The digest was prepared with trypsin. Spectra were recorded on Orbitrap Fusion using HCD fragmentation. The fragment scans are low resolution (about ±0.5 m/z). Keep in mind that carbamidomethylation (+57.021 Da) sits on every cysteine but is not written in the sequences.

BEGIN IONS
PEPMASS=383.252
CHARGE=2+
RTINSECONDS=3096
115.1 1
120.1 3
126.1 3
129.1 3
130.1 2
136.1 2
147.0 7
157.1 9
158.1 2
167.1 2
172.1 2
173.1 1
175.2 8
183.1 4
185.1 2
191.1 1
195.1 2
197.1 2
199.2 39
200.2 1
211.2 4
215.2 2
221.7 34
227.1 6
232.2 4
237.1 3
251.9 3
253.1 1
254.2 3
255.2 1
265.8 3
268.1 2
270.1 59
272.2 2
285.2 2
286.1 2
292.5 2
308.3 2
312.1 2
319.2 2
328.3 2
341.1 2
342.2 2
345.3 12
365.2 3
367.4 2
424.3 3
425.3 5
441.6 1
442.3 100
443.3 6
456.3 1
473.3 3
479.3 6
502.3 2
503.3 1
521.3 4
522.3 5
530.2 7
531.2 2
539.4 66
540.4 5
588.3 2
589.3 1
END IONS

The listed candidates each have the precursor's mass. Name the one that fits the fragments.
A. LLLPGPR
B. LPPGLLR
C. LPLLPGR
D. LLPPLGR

Which one? D, LLPPLGR.

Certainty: firm
Peaks accounted for: 157.1 y1-H2O | 175.2 y1 | 199.2 a2 | 221.7 y4^2 | 227.1 b2 | 232.2 y2 | 270.1 y5^2 | 345.3 y3 | 425.3 y4-NH3 | 442.3 y4 | 443.3 y4+i | 522.3 y5-NH3 | 539.4 y5 | 540.4 y5+i